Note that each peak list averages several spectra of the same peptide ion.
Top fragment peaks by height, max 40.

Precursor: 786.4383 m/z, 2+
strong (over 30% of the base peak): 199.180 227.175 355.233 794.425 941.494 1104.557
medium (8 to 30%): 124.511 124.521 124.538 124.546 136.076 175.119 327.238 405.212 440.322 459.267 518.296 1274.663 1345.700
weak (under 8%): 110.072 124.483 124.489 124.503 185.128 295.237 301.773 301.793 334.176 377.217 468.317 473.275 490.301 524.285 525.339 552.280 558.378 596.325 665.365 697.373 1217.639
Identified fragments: 175.119 y_1 +R, 459.267 y_4 +GNI, 596.325 y_5 +H, 697.373 y_6 +T, 794.425 y_7 +P, 941.494 y_8 +F, 1104.557 y_9 +Y, 1217.639 y_10 +L, 1274.663 y_11 +G, 1345.700 y_12 +A, 227.175 b_2 +LI, 355.233 b_4 +AG, 468.317 b_5 +L, 199.180 a_2, 327.238 a_4, 440.322 a_5, 185.128 internal IA, 334.176 internal GLY, 405.212 internal AGLY, 110.072 imm(H), 136.076 imm(Y)
Sequence: LIAGLYFPTHGNIR
Chance of being right: 0.99
Molecular formula: C74H114N20O18
Backbone bonds with an ion: 10 of 13
Stretches of unproven order: G11-I13

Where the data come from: Organism of origin: Escherichia coli. The method of fragmentation was HCD.